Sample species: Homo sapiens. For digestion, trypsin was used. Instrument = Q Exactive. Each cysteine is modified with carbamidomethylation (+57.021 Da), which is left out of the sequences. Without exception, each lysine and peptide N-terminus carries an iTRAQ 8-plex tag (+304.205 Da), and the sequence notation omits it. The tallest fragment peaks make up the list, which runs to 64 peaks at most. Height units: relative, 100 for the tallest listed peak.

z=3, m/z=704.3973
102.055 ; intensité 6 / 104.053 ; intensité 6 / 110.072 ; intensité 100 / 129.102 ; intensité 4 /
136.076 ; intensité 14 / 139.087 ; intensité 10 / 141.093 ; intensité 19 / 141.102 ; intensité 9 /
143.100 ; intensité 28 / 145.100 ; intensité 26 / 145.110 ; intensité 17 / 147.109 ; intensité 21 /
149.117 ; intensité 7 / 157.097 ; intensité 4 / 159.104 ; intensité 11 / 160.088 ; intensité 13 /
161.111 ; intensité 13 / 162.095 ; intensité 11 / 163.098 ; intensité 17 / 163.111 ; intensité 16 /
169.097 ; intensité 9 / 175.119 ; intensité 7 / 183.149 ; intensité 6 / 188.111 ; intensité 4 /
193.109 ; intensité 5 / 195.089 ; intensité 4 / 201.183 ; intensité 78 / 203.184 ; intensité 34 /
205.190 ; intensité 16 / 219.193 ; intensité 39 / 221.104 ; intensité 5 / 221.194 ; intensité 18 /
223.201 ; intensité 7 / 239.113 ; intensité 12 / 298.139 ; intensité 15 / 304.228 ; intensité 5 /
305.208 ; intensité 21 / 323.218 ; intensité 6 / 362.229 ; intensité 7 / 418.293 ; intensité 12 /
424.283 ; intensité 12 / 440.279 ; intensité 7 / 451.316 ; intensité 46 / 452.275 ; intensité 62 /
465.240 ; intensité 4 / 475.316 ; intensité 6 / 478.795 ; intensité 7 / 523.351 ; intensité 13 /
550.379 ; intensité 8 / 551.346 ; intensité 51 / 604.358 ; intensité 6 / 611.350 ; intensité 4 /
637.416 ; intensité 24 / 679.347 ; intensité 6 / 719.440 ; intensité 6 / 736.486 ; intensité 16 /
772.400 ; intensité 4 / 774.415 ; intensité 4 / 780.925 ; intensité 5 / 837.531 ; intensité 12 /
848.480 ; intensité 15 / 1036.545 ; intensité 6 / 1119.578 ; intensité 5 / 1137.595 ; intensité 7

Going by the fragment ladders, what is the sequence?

Precursor m/z = 704.3973, charge = 3+, neutral mass = 2110.170 Da.

Here is the y series, read from the C-terminus and starting from water plus a proton (19.018):
y1 451.316: +432.298 = K(+304.21)
y2 550.379: +99.063 = V
y3 637.416: +87.037 = S
y4 736.486: +99.070 = V
y5 837.531: +101.045 = T
Going from the last y ion to the whole peptide (MH+): 1273.65 = a gap that this step does not resolve

b series (read from the N-terminus; start 1.007, a proton):
b1 452.275: +451.268 = F with the terminal +304.21
b2 551.346: +99.071 = V
b4 719.440: +168.094 = a gap, perhaps A + P
b5 848.480: +129.040 = E
b7 1036.545: +188.065 = a gap, perhaps G + M, or S + T
b8 1137.595: +101.050 = T

Given the precursor mass, the b ion at 1137.595 and the y ion at 837.531 break bonds that are 137.06 apart: H

Sequence with mass gaps: FV<gap 168.094>E<gap 188.065>THTVSVK.

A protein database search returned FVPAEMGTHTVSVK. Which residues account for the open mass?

PA weighs 168.090, for the gap of 168.094.
MG weighs 188.062, for the gap of 188.065.
Total: 2110.171 Da calculated, 2110.170 Da from the precursor.

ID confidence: confident, 99%
Identified fragments: 451.316 y1, 550.379 y2, 637.416 y3, 736.486 y4, 837.531 y5, 780.925 y12++, 452.275 b1, 551.346 b2, 719.440 b4, 848.480 b5, 1036.545 b7, 1137.595 b8, 478.795 y6-H2O++, 1119.578 b8-H2O, 679.347 b10-H2O++, 772.400 b12-H2O++, 424.283 a1, 523.351 a2, 141.102 int. PA-CO, 169.097 int. PA, 221.104 int. TH-H2O, 239.113 int. TH, 298.139 int. PAE, 102.055 immonium E, 104.053 immonium M, 110.072 immonium H